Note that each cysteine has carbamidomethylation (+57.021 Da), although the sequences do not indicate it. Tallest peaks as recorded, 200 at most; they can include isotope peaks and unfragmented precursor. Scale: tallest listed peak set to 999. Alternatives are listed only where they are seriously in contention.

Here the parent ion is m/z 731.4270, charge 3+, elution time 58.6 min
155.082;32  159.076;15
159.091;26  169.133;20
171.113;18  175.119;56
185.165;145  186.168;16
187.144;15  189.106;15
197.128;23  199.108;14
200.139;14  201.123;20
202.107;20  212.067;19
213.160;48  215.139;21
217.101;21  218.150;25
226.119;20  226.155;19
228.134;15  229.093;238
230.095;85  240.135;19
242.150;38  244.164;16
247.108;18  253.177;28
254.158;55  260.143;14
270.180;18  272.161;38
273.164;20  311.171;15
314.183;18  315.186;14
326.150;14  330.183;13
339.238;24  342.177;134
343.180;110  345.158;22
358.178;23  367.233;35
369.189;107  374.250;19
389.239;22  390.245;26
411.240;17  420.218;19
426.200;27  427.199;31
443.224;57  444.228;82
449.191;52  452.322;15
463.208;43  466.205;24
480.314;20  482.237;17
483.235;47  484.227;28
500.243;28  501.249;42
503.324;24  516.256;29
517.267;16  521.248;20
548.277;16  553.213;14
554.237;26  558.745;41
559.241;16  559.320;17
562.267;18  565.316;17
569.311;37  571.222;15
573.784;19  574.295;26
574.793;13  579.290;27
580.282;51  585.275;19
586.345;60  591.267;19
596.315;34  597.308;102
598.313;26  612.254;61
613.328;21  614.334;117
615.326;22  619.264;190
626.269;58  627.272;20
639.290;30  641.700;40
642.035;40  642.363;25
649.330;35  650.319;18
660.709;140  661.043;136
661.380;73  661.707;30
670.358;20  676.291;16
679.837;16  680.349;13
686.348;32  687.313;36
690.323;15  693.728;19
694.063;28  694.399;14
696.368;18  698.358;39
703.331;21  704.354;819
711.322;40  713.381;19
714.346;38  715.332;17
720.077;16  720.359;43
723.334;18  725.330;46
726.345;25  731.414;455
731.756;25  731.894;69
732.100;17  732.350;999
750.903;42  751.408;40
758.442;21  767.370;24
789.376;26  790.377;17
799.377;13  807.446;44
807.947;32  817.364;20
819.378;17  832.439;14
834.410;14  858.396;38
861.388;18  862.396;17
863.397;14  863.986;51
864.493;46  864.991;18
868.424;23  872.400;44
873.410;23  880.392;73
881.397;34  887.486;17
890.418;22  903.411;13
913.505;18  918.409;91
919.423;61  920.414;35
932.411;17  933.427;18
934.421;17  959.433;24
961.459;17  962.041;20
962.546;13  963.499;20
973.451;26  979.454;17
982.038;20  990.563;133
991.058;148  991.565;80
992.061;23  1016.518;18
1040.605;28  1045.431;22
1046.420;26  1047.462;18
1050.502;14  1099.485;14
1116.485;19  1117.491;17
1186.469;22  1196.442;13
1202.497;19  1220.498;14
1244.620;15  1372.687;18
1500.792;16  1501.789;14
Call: LVGPVLIKQDLEEAKQNVAK
Estimated probability: 0.90
Elemental formula: C98H170N26O30; Calculated monoisotopic mass: 2191.2576 Da; Error: +0.7 ppm; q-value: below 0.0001; Precursor neutral mass: 2191.259 Da; Order not shown by the fragments: K8-D10, L11-E12, E13-K15, Q16-V18, A19-K20
Fragment assignments: 185.165 = a2 | 186.168 = a2 isotope | 200.139 = y2-H2O | 201.123 = y2-NH3 | 213.160 = b2 | 218.150 = y2 | 270.180 = b3 | 339.238 = a4 | 367.233 = b4 | 559.320 = y5 | 565.316 = y10++ | 641.700 = y17+++ | 642.035 = y17+++ isotope | 642.363 = y17+++ 2nd isotope | 660.709 = y18+++ | 661.043 = y18+++ isotope | 661.380 = y18+++ 2nd isotope | 693.728 = y19+++ | 694.063 = y19+++ isotope | 694.399 = y19+++ 2nd isotope | 750.903 = y13++ | 751.408 = y13++ isotope | 807.446 = y14++ | 807.947 = y14++ isotope | 863.986 = y15++ | 864.493 = y15++ isotope | 864.991 = y15++ 2nd isotope | 887.486 = y8 | 962.041 = y17++ | 962.546 = y17++ isotope | 982.038 = y18-NH3++ | 990.563 = y18++ | 991.058 = y18++ isotope | 991.565 = y18++ 2nd isotope | 992.061 = y18++ 3rd isotope | 1500.792 = y13 | 1501.789 = y13 isotope

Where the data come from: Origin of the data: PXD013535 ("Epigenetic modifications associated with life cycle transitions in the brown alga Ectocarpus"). Organism: Ectocarpus siliculosus. Sample details: strain: Ec32; material: histones from isolated nuclei; extract: acid-extracted histones, SDS-PAGE gel band, protease digest. Digested with trypsin. Fragmentation by HCD; spectra measured on Q Exactive HF-X.